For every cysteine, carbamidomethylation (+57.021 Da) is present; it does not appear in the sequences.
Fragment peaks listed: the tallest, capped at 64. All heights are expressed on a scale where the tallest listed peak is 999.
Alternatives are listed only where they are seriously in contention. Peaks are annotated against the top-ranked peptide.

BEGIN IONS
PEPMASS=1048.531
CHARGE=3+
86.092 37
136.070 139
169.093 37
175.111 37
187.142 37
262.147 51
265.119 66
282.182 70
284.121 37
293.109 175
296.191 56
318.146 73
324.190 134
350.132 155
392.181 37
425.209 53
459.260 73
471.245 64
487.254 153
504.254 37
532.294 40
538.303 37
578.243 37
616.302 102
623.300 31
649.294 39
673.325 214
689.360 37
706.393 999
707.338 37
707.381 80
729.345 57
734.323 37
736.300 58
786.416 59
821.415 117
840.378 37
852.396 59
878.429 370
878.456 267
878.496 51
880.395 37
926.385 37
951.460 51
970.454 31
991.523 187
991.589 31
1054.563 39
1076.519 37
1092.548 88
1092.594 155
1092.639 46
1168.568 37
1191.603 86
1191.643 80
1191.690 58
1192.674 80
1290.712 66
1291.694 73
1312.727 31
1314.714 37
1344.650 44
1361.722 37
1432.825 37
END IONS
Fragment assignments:
m/z 262.147: y2 +SR
m/z 425.209: y3 +Y
m/z 538.303: y4 +L
m/z 706.393: y6 +PA
m/z 821.415: y7 +D
m/z 878.429: y8 +G
m/z 991.523: y9 +L
m/z 1092.548: y10 +T
m/z 1191.643: y11 +V
m/z 1290.712: y12 +V
m/z 1361.722: y13 +A
m/z 324.190: b3 +[Gln->pyro-Glu]-QLV
m/z 487.254: b4 +Y
m/z 616.302: b5 +E
m/z 673.325: b6 +G
m/z 786.416: b7 +L
m/z 1344.650: b12
m/z 689.360: y6-NH3
m/z 970.454: b9-H2O
m/z 296.191: a3
m/z 459.260: a4
m/z 282.182: int. PAL
m/z 392.181: int. VYE
Suggested sequence: [Gln->pyro-Glu]-QLVYEGLDSLNEFGYAAVVTLGDPALYSR
Confidence: confident
Explained intensity: 54% | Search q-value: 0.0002 | Source protein: Uncharacterized N-acetyltransferase YhbS (yhbS, P63419) | Position in protein: 91-119 | Measured neutral mass: 3142.571 Da | Order not fixed by the main ion series: Q1-V3, D8-E12, F13-A16, P24-A25, S28-R29

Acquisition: Taxonomy: Escherichia coli. Experimental condition: extract: phosphopeptide enrichment. The digestion used trypsin. Note that the instrument was TripleTOF 5600.